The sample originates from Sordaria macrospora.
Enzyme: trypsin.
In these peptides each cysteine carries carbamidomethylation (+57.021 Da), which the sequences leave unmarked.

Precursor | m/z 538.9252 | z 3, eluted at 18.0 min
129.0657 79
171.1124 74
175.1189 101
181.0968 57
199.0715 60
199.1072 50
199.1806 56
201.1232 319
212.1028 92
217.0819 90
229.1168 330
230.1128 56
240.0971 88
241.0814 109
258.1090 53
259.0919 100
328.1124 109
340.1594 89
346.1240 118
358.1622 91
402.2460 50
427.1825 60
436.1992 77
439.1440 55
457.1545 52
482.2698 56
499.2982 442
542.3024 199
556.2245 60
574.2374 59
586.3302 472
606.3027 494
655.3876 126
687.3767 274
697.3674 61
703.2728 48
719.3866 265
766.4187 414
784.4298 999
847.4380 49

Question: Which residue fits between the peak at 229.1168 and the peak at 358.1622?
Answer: Measured gap 129.0454 versus residue mass 129.0426: a match to glutamate (E).

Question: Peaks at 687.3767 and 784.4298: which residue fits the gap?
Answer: Taking the difference yields 97.0531, in agreement with proline (P), residue mass 97.0528.

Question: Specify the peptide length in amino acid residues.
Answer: The peptide has 14 residues.

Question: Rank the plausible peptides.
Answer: VEESEEQPTSPVQR (prob. 0.99)

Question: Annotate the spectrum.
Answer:
171.11,internal PT-CO
175.12,y1
181.10,internal PT-H2O
199.07,internal ES-H2O
199.11,internal PT
201.12,a2
217.08,internal ES
229.12,b2
240.10,internal EQ-H2O
241.08,internal EE-H2O
258.11,internal EQ
259.09,internal EE
328.11,internal EES-H2O
346.12,internal EES
358.16,b3
402.25,y3
427.18,b4-H2O
482.27,y4-NH3
499.30,y4
556.22,b5-H2O
574.24,b5
586.33,y5
687.38,y6
703.27,b6
766.42,y7-H2O
784.43,y7
Probable co-eluting peptide: AGTQLGLM[Oxidation]NR (2+), giving b2 129.07, b3 230.11, y3 436.20, y5 606.30, y6 719.39